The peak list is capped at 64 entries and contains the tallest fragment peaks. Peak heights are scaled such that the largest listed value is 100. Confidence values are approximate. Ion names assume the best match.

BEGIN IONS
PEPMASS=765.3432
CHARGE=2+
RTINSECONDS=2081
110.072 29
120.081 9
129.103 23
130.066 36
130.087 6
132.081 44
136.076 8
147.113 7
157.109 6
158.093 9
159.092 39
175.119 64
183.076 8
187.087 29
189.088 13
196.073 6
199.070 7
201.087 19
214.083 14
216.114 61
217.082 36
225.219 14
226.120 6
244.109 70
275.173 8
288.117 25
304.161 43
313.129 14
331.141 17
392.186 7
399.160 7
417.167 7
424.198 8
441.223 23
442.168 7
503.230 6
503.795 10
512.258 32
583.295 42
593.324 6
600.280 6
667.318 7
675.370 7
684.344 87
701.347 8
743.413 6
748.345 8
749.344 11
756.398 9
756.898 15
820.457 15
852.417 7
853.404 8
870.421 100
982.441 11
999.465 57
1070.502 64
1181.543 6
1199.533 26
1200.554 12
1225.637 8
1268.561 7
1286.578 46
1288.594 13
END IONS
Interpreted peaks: 175.119 is y1, 304.161 is y2, 441.223 is y3, 512.258 is y4, 583.295 is y5, 684.344 is y6, 870.421 is y7, 999.465 is y8, 1070.502 is y9, 1199.533 is y10, 600.280 is y10^2, 1286.578 is y11, 244.109 is b2, 331.141 is b3, 157.109 is y1-H2O, 158.093 is y1-NH3, 424.198 is y3-NH3, 667.318 is y6-NH3, 852.417 is y7-H2O, 853.404 is y7-NH3, 982.441 is y8-NH3, 1181.543 is y10-H2O, 1268.561 is y11-H2O, 313.129 is b3-H2O, 442.168 is b4-H2O, 216.114 is a2, 183.076 is internal-EA-H2O, 189.088 is internal-SE-CO, 199.070 is internal-SE-H2O, 201.087 is internal-EA, 217.082 is internal-SE, 288.117 is internal-SEA, 110.072 is imm H, 159.092 is imm W
Plausible peptides:
#1 GWSEAEWTAAHER (confidence 0.99)
Mods: none
Formula: C67H92N20O22
Explained intensity: 73%
Bond coverage: 11 of 12
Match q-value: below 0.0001

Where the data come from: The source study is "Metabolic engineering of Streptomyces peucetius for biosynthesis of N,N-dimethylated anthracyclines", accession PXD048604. The sample is from Streptomyces peucetius subsp. caesius. Proteolytic enzyme: trypsin. Acquisition: HCD on Q Exactive HF.